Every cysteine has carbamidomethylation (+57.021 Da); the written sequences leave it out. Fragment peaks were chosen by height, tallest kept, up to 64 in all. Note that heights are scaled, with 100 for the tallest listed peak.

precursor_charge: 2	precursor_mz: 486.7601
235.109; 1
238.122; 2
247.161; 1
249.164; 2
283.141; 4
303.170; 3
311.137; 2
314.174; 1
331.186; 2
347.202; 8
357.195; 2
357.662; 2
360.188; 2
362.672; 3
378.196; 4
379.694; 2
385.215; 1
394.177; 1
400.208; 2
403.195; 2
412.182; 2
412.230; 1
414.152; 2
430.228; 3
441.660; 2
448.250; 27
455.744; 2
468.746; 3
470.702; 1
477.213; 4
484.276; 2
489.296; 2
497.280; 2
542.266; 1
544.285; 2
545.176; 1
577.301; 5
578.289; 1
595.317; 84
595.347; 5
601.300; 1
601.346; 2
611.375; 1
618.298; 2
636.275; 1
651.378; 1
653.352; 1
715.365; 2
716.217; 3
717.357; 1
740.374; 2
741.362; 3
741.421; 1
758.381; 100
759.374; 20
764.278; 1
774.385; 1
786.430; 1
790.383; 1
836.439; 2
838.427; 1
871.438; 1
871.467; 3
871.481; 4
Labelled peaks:
mz,ion
347.20,y3
448.25,y4
595.32,y5
758.38,y6
379.69,y6^2+
871.47,y7
578.29,y5-NH3
740.37,y6-H2O
360.19,b3-H2O
283.14,YF-CO internal
311.14,YF internal
394.18,YFT-H2O internal
412.18,YFT internal
Shortlist:
1. TLYFTTAR (prob. 0.99)
Elemental formula: C45H69N11O13; Calculated monoisotopic mass: 971.5076 Da; Mass error: -2.0 ppm; Matched intensity: 66%; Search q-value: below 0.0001; Organism: Caulobacter vibrioides; Measured neutral mass: 971.506 Da; Stretches of unproven order: T6-R8

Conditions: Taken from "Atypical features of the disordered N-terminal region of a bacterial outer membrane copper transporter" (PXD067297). The sample analysed here came from Caulobacter vibrioides NA1000. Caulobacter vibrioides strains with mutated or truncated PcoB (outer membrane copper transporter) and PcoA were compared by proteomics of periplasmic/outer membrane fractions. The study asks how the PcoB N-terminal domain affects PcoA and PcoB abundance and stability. Experimental condition: strain: NA1000; medium: PYE. enzyme=trypsin. Instrument: timsTOF Pro.